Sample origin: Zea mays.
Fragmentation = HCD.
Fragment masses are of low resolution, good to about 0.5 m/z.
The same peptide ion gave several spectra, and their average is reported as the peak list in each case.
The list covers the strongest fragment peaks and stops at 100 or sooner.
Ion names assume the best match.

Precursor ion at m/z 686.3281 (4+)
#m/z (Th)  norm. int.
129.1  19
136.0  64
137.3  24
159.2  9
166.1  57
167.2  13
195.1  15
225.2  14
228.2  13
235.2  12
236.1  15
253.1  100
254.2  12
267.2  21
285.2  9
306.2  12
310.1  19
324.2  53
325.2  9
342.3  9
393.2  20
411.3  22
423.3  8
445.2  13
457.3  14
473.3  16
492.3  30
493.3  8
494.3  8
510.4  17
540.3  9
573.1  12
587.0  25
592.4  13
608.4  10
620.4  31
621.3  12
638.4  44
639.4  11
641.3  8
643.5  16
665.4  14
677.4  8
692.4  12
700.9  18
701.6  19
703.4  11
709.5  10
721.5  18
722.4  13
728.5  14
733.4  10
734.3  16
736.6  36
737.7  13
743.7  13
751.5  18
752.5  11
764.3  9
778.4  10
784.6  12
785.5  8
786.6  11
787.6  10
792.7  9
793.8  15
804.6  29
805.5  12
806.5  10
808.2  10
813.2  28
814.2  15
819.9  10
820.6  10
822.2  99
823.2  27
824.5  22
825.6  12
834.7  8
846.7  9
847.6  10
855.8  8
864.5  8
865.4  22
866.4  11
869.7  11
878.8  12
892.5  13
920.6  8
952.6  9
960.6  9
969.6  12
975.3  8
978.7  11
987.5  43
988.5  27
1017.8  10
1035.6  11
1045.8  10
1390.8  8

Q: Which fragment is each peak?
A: 166.1 (y1), 267.2 (y2), 709.5 (y6), 824.5 (y7), 987.5 (y8), 253.1 (b2), 324.2 (b3), 411.3 (b4), 510.4 (b5), 638.4 (b6), 751.5 (b7), 865.4 (b8), 1035.6 (b10), 587.0 (b11^2), 643.5 (b12^2), 700.9 (b13^2), 736.6 (b14^2), 822.2 (b16^2), 878.8 (b17^2), 1017.8 (b19^2), 235.2 (b2-18), 393.2 (b4-18), 492.3 (b5-18), 620.4 (b6-18), 733.4 (b7-18), 784.6 (b15-18^2), 869.7 (b17-18^2), 225.2 (a2), 136.0 (Imm-Y), 493.3 (b5-18 M+1), 639.4 (b6 M+1), 752.5 (b7 M+1), 825.6 (y7 M+1), 866.4 (b8 M+1), 988.5 (y8 M+1)

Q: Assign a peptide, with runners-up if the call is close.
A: {"DHASVQINIGHLDANGLYDGHFTTF": "99%"}

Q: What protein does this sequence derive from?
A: Small ribosomal subunit protein eS21 (RPS21, Q41852), residues 28 to 52.

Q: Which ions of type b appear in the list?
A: b2, b3, b4, b5, b6, b7, b8, b10, b11, b12, b13, b14, b16, b17 and b19.

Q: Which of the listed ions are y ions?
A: y1, y2, y6, y7 and y8.